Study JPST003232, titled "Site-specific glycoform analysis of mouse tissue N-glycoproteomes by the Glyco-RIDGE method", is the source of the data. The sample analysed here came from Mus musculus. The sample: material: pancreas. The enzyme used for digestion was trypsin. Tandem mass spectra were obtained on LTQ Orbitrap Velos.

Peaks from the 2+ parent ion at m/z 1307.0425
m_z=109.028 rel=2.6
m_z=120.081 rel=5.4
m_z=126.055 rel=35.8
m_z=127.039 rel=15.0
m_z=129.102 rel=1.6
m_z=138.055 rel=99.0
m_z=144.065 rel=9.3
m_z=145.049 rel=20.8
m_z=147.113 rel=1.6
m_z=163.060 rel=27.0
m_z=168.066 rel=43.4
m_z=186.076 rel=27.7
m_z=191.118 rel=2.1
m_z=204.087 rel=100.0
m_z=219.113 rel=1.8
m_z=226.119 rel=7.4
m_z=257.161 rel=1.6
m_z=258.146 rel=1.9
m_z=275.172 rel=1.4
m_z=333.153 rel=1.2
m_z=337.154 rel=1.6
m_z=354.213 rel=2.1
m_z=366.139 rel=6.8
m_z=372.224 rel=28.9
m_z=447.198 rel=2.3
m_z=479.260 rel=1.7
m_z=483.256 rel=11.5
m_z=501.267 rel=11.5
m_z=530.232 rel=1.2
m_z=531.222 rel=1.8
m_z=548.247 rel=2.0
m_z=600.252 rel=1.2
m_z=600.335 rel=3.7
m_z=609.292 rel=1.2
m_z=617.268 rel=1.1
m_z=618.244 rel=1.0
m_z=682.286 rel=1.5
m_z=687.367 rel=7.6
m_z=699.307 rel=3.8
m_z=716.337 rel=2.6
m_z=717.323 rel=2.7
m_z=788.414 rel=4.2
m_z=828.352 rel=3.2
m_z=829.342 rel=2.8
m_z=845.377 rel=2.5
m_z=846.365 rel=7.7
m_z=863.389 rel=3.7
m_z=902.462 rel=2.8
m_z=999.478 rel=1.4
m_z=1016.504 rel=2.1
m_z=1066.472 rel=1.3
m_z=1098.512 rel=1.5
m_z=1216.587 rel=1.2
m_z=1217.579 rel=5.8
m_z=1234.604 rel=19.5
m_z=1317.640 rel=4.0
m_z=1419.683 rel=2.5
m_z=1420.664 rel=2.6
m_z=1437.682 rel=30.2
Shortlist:
1) FANNTSVEPQK plus an N-glycan of composition HexNAc2Hex6 (+1378.476 Da), site not determined (90%)
Observed mass: 2612.070 Da
Peak annotations: imm(F) 120.081, y1-H2O 129.102, oxonium HexNAc fragment 138.055, oxonium HexNAc fragment 144.065, y1 147.113, oxonium HexNAc-2H2O 168.066, oxonium HexNAc-H2O 186.076, a2 191.118, oxonium HexNAc 204.087, b2 219.113, internal-PQ 226.119, y2-H2O 257.161, y2-NH3 258.146, y2 275.172, b3 333.153, y3-H2O 354.213, oxonium HexHexNAc 366.139, y3 372.224, b4 447.198, y4-H2O 483.256, y4 501.267, b5-H2O 530.232, b5-NH3 531.222, b5 548.247, y5 600.335, b6-H2O 617.268, y6 687.367, b7-H2O 716.337, b7-NH3 717.323, y7 788.414, b8-H2O 845.377, b8-NH3 846.365, b8 863.389, y8 902.462, y9-NH3 999.478, y9 1016.504, Y0 1234.604, Y1 1437.682